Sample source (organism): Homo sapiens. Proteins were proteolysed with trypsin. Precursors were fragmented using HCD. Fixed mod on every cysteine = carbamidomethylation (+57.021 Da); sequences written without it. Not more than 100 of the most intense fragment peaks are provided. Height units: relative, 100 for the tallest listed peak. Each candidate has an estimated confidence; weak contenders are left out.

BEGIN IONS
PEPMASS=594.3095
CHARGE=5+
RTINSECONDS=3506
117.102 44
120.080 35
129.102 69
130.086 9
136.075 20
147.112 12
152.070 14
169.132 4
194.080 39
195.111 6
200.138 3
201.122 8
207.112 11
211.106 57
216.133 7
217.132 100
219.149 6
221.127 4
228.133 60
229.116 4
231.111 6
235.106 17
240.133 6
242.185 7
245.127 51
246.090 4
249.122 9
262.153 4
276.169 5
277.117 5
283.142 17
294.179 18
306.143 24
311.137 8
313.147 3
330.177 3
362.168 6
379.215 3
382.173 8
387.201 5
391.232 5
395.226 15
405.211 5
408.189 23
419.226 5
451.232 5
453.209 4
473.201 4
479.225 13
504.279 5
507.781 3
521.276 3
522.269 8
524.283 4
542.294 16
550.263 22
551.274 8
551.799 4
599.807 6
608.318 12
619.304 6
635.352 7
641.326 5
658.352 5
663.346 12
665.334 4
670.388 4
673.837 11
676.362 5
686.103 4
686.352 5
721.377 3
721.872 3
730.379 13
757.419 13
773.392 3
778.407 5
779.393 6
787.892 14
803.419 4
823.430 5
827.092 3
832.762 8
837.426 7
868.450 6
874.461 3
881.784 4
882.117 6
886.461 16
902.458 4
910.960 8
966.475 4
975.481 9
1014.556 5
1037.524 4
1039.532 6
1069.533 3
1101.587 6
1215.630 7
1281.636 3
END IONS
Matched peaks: 147.11 [y1] | 294.18 [y2] | 395.23 [y3] | 542.29 [y4] | 670.39 [y5] | 757.42 [y6] | 379.22 [y6^2] | 886.46 [y7] | 1014.56 [y8] | 507.78 [y8^2] | 1101.59 [y9] | 1215.63 [y10] | 608.32 [y10^2] | 673.84 [y11^2] | 730.38 [y12^2] | 787.89 [y13^2] | 837.43 [y14^2] | 910.96 [y15^2] | 975.48 [y16^2] | 1039.53 [y17^2] | 778.41 [y20^3] | 832.76 [y21^3] | 881.78 [y22^3] | 228.13 [b2] | 129.10 [y1-H2O] | 130.09 [y1-NH3] | 276.17 [y2-H2O] | 524.28 [y4-H2O] | 868.45 [y7-H2O] | 599.81 [y10-NH3^2] | 721.38 [y12-H2O^2] | 721.87 [y12-NH3^2] | 966.48 [y16-H2O^2] | 211.11 [b2-NH3] | 200.14 [a2] | 306.14 [int. YAA] | 330.18 [int. NSK] | 362.17 [int. FVD] | 382.17 [int. FYA] | 387.20 [int. KEF-H2O] | 405.21 [int. KEF] | 408.19 [int. PFY] | 419.23 [int. YAAL] | 453.21 [int. FYAA] | 479.23 [int. PFYA] | 504.28 [int. KEFV] | 550.26 [int. PFYAA] | 663.35 [int. PFYAAL] | 120.08 [Imm-F] | 136.08 [Imm-Y] | 882.12 [y22^3+i]
Shortlist:
1) VQPFYAALKEFVDLMNSKESKFTFK, 0.99
Modifications: none
Chemical formula: C140H211N31O38S
Theoretical neutral mass: 2966.5252 Da
Protein: Gamma-butyrobetaine dioxygenase (BBOX1, O75936)
Location: 307-331
Precursor neutral mass: 2966.511 Da
Order not shown by the fragments: V1-Q2, A6-L8